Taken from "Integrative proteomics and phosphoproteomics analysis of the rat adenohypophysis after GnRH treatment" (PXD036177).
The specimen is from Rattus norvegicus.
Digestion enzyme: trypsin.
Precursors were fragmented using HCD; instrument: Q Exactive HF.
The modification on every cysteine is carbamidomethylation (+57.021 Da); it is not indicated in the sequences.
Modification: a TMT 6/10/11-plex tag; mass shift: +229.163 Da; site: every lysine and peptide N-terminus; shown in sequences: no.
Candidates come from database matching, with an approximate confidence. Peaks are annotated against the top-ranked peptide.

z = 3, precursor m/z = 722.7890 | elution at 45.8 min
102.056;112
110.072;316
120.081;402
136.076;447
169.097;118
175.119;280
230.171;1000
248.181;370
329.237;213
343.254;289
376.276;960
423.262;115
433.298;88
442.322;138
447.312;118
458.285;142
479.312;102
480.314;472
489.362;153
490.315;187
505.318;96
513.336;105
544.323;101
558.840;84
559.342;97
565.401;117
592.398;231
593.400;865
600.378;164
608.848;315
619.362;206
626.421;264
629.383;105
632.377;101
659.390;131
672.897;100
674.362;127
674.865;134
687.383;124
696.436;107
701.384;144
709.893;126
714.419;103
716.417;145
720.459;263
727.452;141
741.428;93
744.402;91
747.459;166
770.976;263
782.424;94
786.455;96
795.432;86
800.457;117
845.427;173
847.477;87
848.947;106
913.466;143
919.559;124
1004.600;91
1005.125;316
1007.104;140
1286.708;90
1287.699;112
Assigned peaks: 230.171 whole tag; 376.276 y1; 110.072 immonium H; 626.421 y3; 720.459 y8^2; 770.976 b10^2; 329.237 b1; 600.378 b7^2; 727.452 b5; 442.322 b2; 919.559 y12^2; 513.336 y2
Best candidate: VLVADKDLLDLHK
Confidence: 99%
Molecular formula: C91[13C]12H175N20[15N]3O26
Calculated monoisotopic mass: 2165.3392 Da
Share of listed intensity explained: 31%
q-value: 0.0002
Protein match: Fibroblast growth factor (Acidic) intracellular binding protein, isoform CRA_d (Fibp, A6HZ60)
Measured neutral mass: 2165.345 Da